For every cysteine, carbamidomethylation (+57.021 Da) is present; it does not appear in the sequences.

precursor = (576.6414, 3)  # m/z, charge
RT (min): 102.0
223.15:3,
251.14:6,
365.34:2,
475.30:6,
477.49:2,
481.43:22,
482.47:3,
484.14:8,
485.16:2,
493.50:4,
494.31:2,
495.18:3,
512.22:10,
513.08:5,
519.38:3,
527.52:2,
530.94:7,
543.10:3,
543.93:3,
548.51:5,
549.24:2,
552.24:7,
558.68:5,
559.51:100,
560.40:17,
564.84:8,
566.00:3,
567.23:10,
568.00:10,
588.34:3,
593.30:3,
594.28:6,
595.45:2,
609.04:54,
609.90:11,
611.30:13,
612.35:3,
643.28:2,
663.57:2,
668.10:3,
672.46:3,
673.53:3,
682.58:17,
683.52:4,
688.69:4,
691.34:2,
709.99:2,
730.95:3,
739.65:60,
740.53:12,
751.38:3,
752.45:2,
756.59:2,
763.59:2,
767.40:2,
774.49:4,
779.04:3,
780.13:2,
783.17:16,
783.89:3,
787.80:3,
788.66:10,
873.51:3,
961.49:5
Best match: YSNFVGVPIYLN(deam)GKR
Assignment confidence: 95%
Modified residues: deamidation on N12
Molecular formula: C81H122N20O22
Calculated monoisotopic mass: 1726.9043 Da
Precursor mass error: -1.1 ppm
Bond coverage: 10 of 14
Residues whose order the peaks leave open: P8-I9, N12-R15
Peak labels: a2 at 223.15, b2 at 251.14, y4 at 475.30, y8++ at 481.43, b4-NH3 at 495.18, b4 at 512.22, b4 13C at 513.08, y9++ at 530.94, y10++ at 559.51, y5 at 588.34, b5-H2O at 593.30, b5-NH3 at 594.28, b5-NH3 13C at 595.45, y11++ at 609.04, b5 at 611.30, b5 13C at 612.35, y12++ at 682.58, y13++ at 739.65, y6 at 751.38, b7 at 767.40, y14++ at 783.17, y8 at 961.49

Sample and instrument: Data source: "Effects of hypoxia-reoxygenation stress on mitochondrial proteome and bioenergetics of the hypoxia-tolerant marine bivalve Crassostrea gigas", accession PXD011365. Species sampled: Magallana gigas. Recorded for this sample: material: gill mitochondria; extract: phosphoprotein-enriched mitochondrial proteins. The peptides come from proteins digested with trypsin. Fragmented using CID. Fragment m/z values are accurate only to about 0.5.